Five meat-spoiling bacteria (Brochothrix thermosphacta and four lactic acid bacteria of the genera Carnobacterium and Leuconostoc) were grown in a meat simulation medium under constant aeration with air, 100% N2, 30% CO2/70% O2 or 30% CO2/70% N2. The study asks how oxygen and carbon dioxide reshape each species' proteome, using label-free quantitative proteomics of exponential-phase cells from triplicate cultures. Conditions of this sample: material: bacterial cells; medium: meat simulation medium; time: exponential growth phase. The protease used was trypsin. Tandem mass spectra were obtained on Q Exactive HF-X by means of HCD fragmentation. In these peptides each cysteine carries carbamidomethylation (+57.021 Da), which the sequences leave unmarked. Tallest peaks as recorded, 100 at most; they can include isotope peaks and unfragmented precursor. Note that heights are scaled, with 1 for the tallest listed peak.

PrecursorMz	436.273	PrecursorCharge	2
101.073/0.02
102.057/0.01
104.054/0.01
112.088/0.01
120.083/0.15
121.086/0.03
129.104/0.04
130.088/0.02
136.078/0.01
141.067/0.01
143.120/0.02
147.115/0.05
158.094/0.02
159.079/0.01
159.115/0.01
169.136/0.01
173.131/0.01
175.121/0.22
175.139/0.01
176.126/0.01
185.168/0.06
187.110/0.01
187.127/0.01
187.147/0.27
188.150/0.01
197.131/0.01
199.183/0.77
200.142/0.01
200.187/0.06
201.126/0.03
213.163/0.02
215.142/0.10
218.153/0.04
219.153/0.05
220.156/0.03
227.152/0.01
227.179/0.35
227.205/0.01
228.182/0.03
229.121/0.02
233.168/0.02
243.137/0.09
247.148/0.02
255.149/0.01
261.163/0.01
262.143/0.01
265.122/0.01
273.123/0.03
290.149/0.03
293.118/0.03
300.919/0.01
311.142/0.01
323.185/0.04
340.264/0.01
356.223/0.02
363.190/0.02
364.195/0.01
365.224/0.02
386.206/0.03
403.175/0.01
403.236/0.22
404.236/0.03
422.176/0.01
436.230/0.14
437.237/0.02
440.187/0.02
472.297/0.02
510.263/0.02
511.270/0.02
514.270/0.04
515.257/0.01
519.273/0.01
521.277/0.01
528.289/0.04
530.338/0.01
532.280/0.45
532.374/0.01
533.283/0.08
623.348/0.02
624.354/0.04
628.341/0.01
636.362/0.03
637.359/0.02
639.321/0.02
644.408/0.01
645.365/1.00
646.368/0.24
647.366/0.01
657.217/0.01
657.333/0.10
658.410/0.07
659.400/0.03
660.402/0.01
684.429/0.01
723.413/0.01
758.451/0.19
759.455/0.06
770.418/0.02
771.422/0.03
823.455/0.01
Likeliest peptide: LLIEIDR
How sure: secure
Mods: none | Theoretical neutral mass: 870.5175 Da | Bonds covered: 6 of 6 | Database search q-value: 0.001 | Precursor neutral mass: 870.531 Da
Peak assignments:
m/z 102.057: imm E
m/z 112.088: imm R-NH3
m/z 158.094: y1-NH3
m/z 175.121: y1
m/z 176.126: y1 isotope
m/z 199.183: a2
m/z 200.187: a2 isotope
m/z 201.126: internal-ID-CO
m/z 227.179: b2
m/z 228.182: b2 isotope
m/z 229.121: internal-ID
m/z 243.137: internal-IE
m/z 273.123: y2-NH3
m/z 290.149: y2
m/z 323.185: y5 2+
m/z 340.264: b3
m/z 356.223: internal-LIE
m/z 386.206: y3-NH3
m/z 403.236: y3
m/z 404.236: y3 isotope
m/z 514.270: y4-H2O
m/z 515.257: y4-NH3
m/z 532.280: y4
m/z 533.283: y4 isotope
m/z 628.341: y5-NH3
m/z 645.365: y5
m/z 646.368: y5 isotope
m/z 647.366: y5 2nd isotope
m/z 758.451: y6
m/z 759.455: y6 isotope
Probable second peptide in the scan: TLEYFAK/2 at m/z 436.24, with y1 147.115, b2 215.142, y2 218.153, y3 365.224, y4 528.289, y5 657.333, y6 770.418